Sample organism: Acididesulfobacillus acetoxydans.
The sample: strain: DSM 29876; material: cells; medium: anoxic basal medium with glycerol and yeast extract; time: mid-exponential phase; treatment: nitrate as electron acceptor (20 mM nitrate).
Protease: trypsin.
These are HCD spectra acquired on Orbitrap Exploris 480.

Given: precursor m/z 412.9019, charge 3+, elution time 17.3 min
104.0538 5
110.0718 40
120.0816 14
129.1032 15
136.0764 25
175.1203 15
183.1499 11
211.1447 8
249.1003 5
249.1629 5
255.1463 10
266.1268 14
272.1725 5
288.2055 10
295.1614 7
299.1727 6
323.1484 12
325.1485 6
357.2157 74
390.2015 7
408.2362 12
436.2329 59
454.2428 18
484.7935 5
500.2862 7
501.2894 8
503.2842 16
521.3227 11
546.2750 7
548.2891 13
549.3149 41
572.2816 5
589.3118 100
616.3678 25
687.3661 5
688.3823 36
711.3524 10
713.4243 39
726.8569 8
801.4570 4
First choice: HQGLLVYT[-18.0106]APR
P(correct): 85%
Theoretical neutral mass: 1235.6775 Da; Matched intensity: 56%; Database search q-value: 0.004; Organism: Acididesulfobacillus acetoxydans; Precursor neutral mass: 1235.684 Da; Residues whose order the peaks leave open: H1-Q2, Y7-A9
Assigned peaks: 589.3118 y5, 436.2329 b4, 549.3149 b5, 110.0718 imm(H), 688.3823 y6, 136.0764 imm(Y), 175.1203 y1, 266.1268 b2, 408.2362 y4-H2O, 323.1484 b3, 521.3227 a5, 255.1463 y2-NH3, 295.1614 y5(2+), 299.1727 int QGL, 272.1725 y2, 249.1003 b2-NH3, 572.2816 y5-NH3